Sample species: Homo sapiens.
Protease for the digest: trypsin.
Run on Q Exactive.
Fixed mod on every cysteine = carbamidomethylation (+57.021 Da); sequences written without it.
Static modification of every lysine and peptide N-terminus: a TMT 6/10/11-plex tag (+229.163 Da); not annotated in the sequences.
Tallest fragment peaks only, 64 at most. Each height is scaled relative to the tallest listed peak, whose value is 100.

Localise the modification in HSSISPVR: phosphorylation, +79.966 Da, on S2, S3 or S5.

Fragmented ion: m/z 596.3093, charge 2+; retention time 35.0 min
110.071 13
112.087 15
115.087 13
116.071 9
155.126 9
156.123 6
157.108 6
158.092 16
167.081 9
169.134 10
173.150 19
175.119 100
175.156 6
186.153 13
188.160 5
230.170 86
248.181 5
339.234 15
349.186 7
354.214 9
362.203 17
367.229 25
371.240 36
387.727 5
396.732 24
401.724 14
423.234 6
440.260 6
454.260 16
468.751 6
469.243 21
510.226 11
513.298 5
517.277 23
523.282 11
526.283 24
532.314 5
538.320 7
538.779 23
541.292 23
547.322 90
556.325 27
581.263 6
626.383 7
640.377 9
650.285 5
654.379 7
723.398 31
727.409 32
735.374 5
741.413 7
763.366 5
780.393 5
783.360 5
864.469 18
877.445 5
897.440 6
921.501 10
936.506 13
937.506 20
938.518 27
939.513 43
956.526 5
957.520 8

The location is S5: HSSIS(ph)PVR. b3 at 541.292 and b4 at 654.379 will fit S5 but will not fit S3. Judged by b2 at 454.260, b3 at 541.292 and b4 at 654.379, the fit is to S5 and not to S2.

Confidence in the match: 99%
Fragment annotation:
110.071 → imm H
112.087 → imm R-17
157.108 → y1-18
158.092 → y1-17
175.119 → y1
230.170 → cleaved tag
339.234 → a1
354.214 → y3-17
362.203 → b5-98^2
367.229 → b1
371.240 → y3
440.260 → y4-98
454.260 → b2
513.298 → a3
523.282 → b3-18
541.292 → b3
547.322 → parent-98^2
626.383 → a4
640.377 → y6-98
654.379 → b4
723.398 → b5-98
727.409 → y7-98